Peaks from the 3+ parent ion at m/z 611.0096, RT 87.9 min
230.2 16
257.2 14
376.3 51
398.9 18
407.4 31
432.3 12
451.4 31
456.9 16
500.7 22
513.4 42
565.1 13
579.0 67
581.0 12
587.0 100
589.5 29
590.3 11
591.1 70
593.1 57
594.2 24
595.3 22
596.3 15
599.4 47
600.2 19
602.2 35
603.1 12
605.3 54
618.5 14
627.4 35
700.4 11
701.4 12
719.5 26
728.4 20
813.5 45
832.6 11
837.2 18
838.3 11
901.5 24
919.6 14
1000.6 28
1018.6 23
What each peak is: [(376.3, "y(1)+ +K(+229.16)"), (513.4, "y(2)+ +H"), (257.2, "y(2)++"), (627.4, "y(3)+ +N"), (813.5, "y(4)+ +W"), (407.4, "y(4)++"), (456.9, "y(5)++ +V"), (700.4, "y(10)++"), (432.3, "b(2)+ +(+229.16)-SD"), (618.5, "b(4)+ +SV"), (832.6, "b(6)+ +TI"), (919.6, "b(7)+ +S"), (1018.6, "b(8)+ +V"), (728.4, "b(11)++ +WNH"), (701.4, "b(5)-H2O+"), (901.5, "b(7)-H2O+"), (451.4, "b(7)-H2O++"), (1000.6, "b(8)-H2O+"), (719.5, "b(5)+ or b(11)-H2O++"), (605.3, "parent-H2O+++")]
Proposed peptide: (+229.16)-SDSVTISVWNHK(+229.16)
Estimated probability: 99%
PTMs: a TMT 6/10/11-plex tag on the N-terminus and a TMT 6/10/11-plex tag on K12 | Elemental formula: C76[13C]8H133N19[15N]2O24 | Share of listed intensity explained: 45% | Bond coverage: 8 of 11 | Protein match: E3 ubiquitin-protein ligase SMURF2 (SMURF2, Q9HAU4)

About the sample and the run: The sample is from Homo sapiens. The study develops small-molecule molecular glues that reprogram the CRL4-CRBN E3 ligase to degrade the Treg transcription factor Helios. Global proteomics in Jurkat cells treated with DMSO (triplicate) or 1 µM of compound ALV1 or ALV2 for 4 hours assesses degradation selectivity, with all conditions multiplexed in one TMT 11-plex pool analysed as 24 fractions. Conditions of this sample: run type: fraction series; strain: Jurkat; material: cells; health: T-cell acute lymphoblastic leukemia cell line; time: 4 hours; tmt channels: vehicle (DMSO) x3, ALV1 1 µM, ALV2 1 µM; fraction: 21. Protein cleavage by trypsin. MS instrument: Orbitrap Fusion Lumos | fragmentation: CID. MS2 resolution: low (0.5 m/z tolerance).